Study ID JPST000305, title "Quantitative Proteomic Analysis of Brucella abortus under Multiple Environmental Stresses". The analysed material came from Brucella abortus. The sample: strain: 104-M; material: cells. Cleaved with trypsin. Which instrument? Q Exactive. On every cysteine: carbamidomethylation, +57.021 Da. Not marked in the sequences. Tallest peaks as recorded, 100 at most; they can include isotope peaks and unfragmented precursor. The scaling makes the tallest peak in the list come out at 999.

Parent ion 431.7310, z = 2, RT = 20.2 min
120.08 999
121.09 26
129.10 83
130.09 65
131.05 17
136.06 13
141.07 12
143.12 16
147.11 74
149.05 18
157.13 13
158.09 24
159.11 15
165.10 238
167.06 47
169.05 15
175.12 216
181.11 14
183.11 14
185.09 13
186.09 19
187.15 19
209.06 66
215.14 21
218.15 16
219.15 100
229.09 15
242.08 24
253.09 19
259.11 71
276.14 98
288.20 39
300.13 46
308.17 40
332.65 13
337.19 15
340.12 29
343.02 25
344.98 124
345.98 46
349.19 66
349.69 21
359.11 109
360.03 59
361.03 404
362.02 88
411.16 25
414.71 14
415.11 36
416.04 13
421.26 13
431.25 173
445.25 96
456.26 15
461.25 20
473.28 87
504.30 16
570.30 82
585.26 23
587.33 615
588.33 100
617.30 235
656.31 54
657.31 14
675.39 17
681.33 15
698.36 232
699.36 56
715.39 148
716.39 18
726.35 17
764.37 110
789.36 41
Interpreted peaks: {"175.12": "y1", "288.20": "y2", "473.28": "y4", "587.33": "y5", "715.39": "y6", "276.14": "b2", "158.09": "y1-17", "456.26": "y4-17", "570.30": "y5-17", "698.36": "y6-17", "259.11": "b2-17", "229.09": "int. NN", "300.13": "int. NNA", "120.08": "imm. F", "121.09": "imm. F 13C", "588.33": "y5 13C", "699.36": "y6-17 13C", "716.39": "y6 13C"}
Candidates, best first:
1. FQNNALR, 0.99
Calculated mass: 861.4457 Da
Precursor mass error: +2.0 ppm
Intensity explained: 50%
Backbone bonds with an ion: 5 of 6
Protein's organism: Brucella abortus
Measured neutral mass: 861.447 Da